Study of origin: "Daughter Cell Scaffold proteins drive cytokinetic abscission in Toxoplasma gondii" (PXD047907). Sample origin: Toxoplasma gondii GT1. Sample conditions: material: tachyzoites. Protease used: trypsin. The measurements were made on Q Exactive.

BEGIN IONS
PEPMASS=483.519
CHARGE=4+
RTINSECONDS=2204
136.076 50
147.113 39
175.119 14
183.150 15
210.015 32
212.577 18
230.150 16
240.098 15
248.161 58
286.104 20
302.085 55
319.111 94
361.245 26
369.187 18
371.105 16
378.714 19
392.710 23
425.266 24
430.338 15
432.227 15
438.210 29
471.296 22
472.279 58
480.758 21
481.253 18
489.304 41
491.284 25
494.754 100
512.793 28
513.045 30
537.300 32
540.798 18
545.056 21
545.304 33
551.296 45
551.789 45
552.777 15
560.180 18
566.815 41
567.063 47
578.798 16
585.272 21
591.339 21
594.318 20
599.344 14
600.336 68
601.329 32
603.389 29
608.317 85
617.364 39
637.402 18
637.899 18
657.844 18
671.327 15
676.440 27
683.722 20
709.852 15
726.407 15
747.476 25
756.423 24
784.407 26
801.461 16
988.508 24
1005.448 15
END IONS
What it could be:
* LPDHLAHFGINVQQLTK | 99%
Modified residues: none; Elemental formula: C88H139N25O24; Bond coverage: 9 of 16; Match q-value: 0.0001; From protein: ubiquitinyl hydrolase 1 (TGGT1_213870, S7UPJ5); Observed mass: 1930.047 Da; Order taken from the database: L1-H7, F8-G9
Fragment ions: b9++ = 494.754, b11++ = 608.317, y5-NH3 = 600.336, y2 = 248.161, y8++ = 472.279, b10++ = 551.296, y4 = 489.304, y1 = 147.113, y5 = 617.364, y3 = 361.245, b7 = 784.407, b9 = 988.508, b7++ = 392.710, y4-H2O = 471.296, y2-H2O = 230.150, y13-NH3++ = 726.407, int PDHLAH = 671.327, a2 = 183.150, int FGIN = 432.227